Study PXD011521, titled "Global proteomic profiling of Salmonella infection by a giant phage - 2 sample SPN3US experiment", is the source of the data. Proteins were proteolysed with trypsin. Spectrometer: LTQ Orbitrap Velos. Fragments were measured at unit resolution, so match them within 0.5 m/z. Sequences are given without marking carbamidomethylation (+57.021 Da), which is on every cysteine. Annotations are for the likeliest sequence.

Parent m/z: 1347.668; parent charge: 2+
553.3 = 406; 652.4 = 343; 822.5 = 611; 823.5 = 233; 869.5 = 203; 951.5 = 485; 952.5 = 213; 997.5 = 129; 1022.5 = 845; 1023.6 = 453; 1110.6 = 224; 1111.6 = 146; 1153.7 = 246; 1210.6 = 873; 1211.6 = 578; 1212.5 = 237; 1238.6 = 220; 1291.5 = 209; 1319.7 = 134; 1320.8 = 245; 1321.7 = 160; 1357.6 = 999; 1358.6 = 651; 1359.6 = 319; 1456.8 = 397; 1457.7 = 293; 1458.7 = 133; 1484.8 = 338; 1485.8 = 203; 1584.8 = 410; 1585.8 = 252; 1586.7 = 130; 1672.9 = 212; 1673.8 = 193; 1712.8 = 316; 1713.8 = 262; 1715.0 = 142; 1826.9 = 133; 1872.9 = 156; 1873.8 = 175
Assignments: {"553.3": "y4", "652.4": "y5 +V", "822.5": "y7 +GL", "951.5": "y8 +E", "1022.5": "y9 +A", "1153.7": "y10 +M", "1210.6": "y11 +G", "1357.6": "y12 +F", "1456.8": "y13 +V", "1584.8": "y14 +Q", "1712.8": "y15 +Q", "1291.5": "y23++", "869.5": "b8", "1110.6": "b10 +LQ", "1238.6": "b11 +Q", "1484.8": "b13 +VF", "1672.9": "b15 +GM", "1872.9": "b17 +AE", "1319.7": "b12-H2O", "1320.8": "b12-NH3", "823.5": "y7 isotope", "952.5": "y8 isotope", "1023.6": "y9 isotope", "1111.6": "b10 isotope", "1211.6": "y11 isotope", "1321.7": "b12-NH3 isotope", "1358.6": "y12 isotope", "1457.7": "y13 isotope", "1485.8": "b13 isotope", "1585.8": "y14 isotope", "1673.8": "b15 isotope", "1713.8": "y15 isotope", "1873.8": "b17 isotope"}
Proposed peptide: IPAEIGCQLQQVFGMAEGLVNYTR
Confidence: 0.99
Not ruled out: none
Chemical formula: C118H188N32O36S2
Calculated monoisotopic mass: 2693.3305 Da
Share of listed intensity explained: 91%
Bond coverage: 13 of 23
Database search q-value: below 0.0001
Residues whose order the peaks leave open: P2-Q8, G18-L19, N21-R24